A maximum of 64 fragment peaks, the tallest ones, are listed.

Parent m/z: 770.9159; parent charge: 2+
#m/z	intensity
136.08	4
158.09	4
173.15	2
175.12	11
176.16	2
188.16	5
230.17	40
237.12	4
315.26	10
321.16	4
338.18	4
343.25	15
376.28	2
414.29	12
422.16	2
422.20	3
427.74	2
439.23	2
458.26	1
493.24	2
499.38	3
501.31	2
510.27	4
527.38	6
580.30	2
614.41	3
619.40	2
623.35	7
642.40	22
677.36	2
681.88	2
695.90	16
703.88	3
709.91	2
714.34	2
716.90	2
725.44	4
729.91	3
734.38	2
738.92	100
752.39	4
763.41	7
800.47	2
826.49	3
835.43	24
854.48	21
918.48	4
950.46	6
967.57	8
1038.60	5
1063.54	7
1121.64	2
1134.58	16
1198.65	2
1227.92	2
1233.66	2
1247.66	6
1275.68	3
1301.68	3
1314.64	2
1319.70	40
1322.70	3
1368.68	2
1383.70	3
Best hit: (+229.16)-LALDM(+15.99)EIATYR (99%)
Calculated monoisotopic mass: 1539.8170 Da
Precursor mass error: +0.2 ppm
Bonds covered: 10 of 10
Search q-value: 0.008
Peak identities: 738.92 [prec-CH4SO++], 230.17 [intact tag], 835.43 [y7-CH4SO], 642.40 [b4], 854.48 [b6-CH4SO], 1134.58 [y10-CH4SO], 343.25 [b1], 414.29 [b2], 175.12 [y1], 315.26 [a1], 967.57 [b7-CH4SO], 1063.54 [y9-CH4SO], 623.35 [y5], 950.46 [y8-CH4SO], 527.38 [b3], 1038.60 [b8-CH4SO], 725.44 [b5-CH4SO], 338.18 [y2], 321.16 [y2-NH3], 136.08 [Imm-Y], 752.39 [y6], 158.09 [y1-NH3], 510.27 [y4], 918.48 [b6], 614.41 [a4], 499.38 [a3], 422.20 [y3-NH3], 493.24 [y4-NH3], 439.23 [y3], 734.38 [y6-H2O]

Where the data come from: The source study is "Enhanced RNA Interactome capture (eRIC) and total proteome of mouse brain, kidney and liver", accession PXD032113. Species of origin: Mus musculus. Ex vivo enhanced RNA interactome capture (eRIC) was used to define the RNA-bound proteomes of mouse brain, kidney and liver, comparing UV-crosslinked organ cryosections with non-crosslinked controls and with the total proteome input. Conditions of this sample: strain: C57BL/6J; genotype: wild type. The enzyme used for digestion was trypsin. Tandem mass spectra were obtained on Orbitrap Fusion Lumos.